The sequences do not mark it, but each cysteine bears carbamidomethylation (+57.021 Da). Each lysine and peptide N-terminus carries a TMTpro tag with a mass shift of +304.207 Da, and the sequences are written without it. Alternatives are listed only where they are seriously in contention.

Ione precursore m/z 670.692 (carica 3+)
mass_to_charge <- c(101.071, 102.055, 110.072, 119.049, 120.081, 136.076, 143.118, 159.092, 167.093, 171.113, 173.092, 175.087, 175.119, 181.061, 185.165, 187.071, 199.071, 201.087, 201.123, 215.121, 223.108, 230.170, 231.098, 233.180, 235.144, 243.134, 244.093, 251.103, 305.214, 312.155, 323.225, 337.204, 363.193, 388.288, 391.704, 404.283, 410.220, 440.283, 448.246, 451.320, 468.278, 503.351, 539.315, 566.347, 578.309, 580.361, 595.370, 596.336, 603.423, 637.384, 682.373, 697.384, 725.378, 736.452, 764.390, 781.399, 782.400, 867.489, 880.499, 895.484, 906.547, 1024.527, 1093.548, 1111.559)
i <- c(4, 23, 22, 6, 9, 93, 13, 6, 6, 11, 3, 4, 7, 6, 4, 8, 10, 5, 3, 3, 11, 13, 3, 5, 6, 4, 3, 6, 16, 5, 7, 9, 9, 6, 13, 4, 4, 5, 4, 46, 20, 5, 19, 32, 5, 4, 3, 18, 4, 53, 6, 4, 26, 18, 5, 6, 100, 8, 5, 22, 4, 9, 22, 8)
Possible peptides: {"YAGEGLESYVADK": "99%"}
Formula: C78[13C]14H142N16[15N]4O29
Calculated monoisotopic mass: 2009.0603 Da
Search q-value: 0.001
Termini: one end was not made by the enzyme
Stretches of unproven order: none
Ions assigned: {"E immonium": 102.055, "Y immonium": 136.076, "internal-GL-CO": 143.118, "internal-GL": 171.113, "internal-GE": 187.071, "internal-SY-CO": 223.108, "internal-LE": 243.134, "internal-GEG": 244.093, "internal-SY": 251.103, "tag ion": 305.214, "a1": 440.283, "y1": 451.320, "b1": 468.278, "b2": 539.315, "y2": 566.347, "b3": 596.336, "y3": 637.384, "a4": 697.384, "b4": 725.378, "y4": 736.452, "b5-H2O": 764.390, "b5": 782.400, "a6": 867.489, "b6": 895.484, "b7": 1024.527, "b8-H2O": 1093.548, "b8": 1111.559}

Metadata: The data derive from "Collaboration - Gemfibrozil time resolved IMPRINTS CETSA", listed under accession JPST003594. Material from Homo sapiens was analysed. Time-resolved IMPRINTS-CETSA (thermal shift proteomics) study of PC3 prostate cancer cells treated with 1 mM gemfibrozil, to find proteins whose thermal stability changes over time after treatment. DMSO control and four treatment times (30 min, 2 h, 6 h, 12 h) in three biological replicates were TMT16-multiplexed per heating temperature and fractionated before LC-MS. Conditions of this sample: strain: PC3; fraction: 7. The digestion used trypsin. How were the spectra acquired? On Q Exactive, using HCD.